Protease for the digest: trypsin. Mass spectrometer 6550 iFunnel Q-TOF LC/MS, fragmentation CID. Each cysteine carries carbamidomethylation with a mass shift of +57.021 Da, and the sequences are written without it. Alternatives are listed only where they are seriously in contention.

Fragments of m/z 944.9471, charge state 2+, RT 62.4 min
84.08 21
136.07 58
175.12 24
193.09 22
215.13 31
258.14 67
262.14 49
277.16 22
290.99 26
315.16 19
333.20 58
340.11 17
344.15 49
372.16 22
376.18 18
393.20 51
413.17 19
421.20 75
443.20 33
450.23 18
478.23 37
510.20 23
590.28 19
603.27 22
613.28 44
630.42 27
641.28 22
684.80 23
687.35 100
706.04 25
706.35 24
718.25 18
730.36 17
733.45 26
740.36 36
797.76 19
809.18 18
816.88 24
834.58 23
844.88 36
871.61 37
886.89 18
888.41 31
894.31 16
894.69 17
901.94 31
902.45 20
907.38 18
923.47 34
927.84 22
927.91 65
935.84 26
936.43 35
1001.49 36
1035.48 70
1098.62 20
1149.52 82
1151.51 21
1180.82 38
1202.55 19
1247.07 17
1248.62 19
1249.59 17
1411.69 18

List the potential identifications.
SLGYGYVNFSNPQEASR
Assignment confidence: 99%
Also possible: nothing close

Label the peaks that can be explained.
687.35 = y6; 1149.52 = y10; 421.20 = b4; 1035.48 = y9; 258.14 = b3; 136.07 = imm(Y); 478.23 = b5; 844.88 = y15^2; 1001.49 = b9; 740.36 = b7; 936.43 = parent-NH3^2; 888.41 = y8; 175.12 = y1; 641.28 = b6; 1202.55 = b11; 590.28 = y5; 450.23 = a5

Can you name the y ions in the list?
y1, y5, y6, y8, y9, y10 and y15.

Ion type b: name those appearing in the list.
b3, b4, b5, b6, b7, b9 and b11.

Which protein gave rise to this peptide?
Polyadenylate-binding protein (L484_007218, W9QTQ3, Morus notabilis), residues 69 to 85.